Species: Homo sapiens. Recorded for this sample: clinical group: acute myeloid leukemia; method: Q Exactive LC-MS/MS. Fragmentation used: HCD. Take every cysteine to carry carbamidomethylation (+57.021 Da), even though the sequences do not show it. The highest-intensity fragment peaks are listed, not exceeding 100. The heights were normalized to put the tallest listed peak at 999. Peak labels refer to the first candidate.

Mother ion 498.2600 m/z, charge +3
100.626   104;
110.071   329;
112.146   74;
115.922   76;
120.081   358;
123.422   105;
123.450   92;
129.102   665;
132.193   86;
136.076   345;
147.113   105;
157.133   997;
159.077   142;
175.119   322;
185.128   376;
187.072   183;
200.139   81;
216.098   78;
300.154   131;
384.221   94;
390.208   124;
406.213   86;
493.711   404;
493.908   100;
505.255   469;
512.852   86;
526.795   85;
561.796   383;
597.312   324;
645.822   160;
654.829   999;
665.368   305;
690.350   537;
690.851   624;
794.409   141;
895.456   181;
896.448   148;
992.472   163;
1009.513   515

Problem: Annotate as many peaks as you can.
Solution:
* 654.829 = y11++
* 157.133 = a2
* 690.851 = y12++ 13C
* 690.350 = y12++
* 1009.513 = y8
* 505.255 = y8++
* 561.796 = y9++
* 185.128 = b2
* 120.081 = F immonium
* 597.312 = y10++
* 175.119 = y1
* 665.368 = y5
* 187.072 = internal AD
* 895.456 = y7
* 992.472 = y8-NH3
* 645.822 = y11-H2O++
* 159.077 = internal AD-CO
* 794.409 = y6
* 300.154 = b3
* 390.208 = y3
* 216.098 = internal NT

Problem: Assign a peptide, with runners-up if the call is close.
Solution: LADAINTEFKNTR
Conf.: 0.90

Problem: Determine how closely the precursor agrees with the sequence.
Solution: Error -6.7 ppm vs. calculated m/z 498.2633.

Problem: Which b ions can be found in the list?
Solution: b2 and b3.